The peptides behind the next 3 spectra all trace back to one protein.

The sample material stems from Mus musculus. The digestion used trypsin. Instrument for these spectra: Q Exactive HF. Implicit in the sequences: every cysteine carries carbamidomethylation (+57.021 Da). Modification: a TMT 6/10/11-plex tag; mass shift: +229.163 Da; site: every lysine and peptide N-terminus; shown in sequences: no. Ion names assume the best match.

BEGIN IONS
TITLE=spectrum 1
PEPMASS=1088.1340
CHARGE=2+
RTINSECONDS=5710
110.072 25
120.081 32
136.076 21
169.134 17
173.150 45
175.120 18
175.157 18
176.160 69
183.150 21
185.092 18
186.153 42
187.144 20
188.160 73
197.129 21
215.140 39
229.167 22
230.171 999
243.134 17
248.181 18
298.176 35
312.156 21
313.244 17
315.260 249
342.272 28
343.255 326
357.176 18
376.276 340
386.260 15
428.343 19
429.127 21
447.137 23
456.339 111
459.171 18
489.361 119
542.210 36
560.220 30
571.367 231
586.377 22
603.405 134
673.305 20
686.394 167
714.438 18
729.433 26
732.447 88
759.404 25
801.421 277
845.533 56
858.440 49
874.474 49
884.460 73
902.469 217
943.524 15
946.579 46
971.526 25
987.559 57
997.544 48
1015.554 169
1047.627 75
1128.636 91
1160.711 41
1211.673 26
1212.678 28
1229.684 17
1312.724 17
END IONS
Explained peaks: 187.144: int. TI-CO, 197.129: int. TI-H2O, 215.140: int. TI, 230.171: whole tag, 243.134: int. LE, 315.260: a1+, 343.255: b1+, 357.176: int. LEN, 376.276: y1+, 428.343: a2+, 447.137: int. DDDT, 456.339: b2+, 459.171: int. LDDD, 489.361: y2+, 571.367: b3+, 586.377: y3-NH3+, 603.405: y3+, 686.394: b4+, 714.438: y4-H2O+, 732.447: y4+, 801.421: b5+, 845.533: y5+, 874.474: a6+, 884.460: b6-H2O+, 902.469: b6+, 946.579: y6+, 987.559: a7+, 997.544: b7-H2O+, 1015.554: b7+, 1047.627: y7+, 1128.636: b8+, 1160.711: y8+, 1211.673: b9-H2O+, 1212.678: b9-H2O+ 13C, 1229.684: b9+, 1312.724: b10-H2O+
Candidate peptides: {"ILDDDTIITTLENLK": 0.99}

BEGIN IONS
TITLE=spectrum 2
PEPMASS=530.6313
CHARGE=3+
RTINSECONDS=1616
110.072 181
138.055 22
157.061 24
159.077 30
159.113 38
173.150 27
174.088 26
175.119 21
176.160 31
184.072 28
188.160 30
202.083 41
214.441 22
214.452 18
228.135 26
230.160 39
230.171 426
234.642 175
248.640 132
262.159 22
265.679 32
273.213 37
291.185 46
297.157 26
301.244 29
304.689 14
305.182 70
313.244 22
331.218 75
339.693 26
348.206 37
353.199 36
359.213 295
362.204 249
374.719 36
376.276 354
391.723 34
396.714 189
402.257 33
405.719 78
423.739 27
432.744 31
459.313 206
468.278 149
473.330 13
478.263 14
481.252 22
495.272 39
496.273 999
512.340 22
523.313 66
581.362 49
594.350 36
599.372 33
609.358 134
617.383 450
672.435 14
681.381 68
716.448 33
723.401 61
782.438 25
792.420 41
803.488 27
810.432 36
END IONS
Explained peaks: 110.072: Imm-H, 159.077: int. SA, 174.088: int. NS-CO, 184.072: int. NS-H2O, 202.083: int. NS, 228.135: int. IN, 230.160: y2-CH4SO++, 230.171: whole tag, 248.640: b2++, 262.159: y2++, 305.182: b3++, 331.218: a1+, 353.199: b4-H2O++, 359.213: b1+, 362.204: b4++, 376.276: y1+, 396.714: b5-H2O++, 405.719: b5++, 459.313: y2-CH4SO+, 468.278: a2+, 478.263: b2-H2O+, 496.273: b2+, 523.313: y2+, 581.362: a3+, 594.350: y3+, 609.358: b3+, 617.383: y4-CH4SO+, 681.381: y4+, 716.448: y5-CH4SO+, 723.401: b4+, 782.438: a5+, 792.420: b5-H2O+, 803.488: y6-CH4SO+, 810.432: b5+
Candidate peptides: {"EHINSVSAM[Oxidation]K": 0.99}

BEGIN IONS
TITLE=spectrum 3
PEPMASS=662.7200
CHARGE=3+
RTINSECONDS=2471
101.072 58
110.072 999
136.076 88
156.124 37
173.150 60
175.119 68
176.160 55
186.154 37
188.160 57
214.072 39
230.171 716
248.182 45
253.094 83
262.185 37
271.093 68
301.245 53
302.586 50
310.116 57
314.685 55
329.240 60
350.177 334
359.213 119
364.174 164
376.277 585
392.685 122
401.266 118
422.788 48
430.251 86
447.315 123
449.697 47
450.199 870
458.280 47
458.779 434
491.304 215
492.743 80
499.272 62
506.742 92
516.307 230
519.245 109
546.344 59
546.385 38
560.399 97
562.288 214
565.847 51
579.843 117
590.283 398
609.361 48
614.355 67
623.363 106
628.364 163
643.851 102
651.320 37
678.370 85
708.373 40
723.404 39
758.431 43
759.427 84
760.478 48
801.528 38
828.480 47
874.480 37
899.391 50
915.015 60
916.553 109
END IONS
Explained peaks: 110.072: Imm-H, 230.171: whole tag, 301.245: a1+, 314.685: y3++, 329.240: b1+, 376.277: y1+, 401.266: b3++, 458.779: b4++, 491.304: y2+, 579.843: b6++, 614.355: b7-H2O++, 623.363: b7++, 628.364: y3+, 801.528: b3+, 828.480: y5+, 916.553: b4+
Candidate peptides: {"VKDDIESLHDK": 0.90}

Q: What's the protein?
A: Cytoplasmic dynein 1 heavy chain 1 (Dync1h1, Q9JHU4).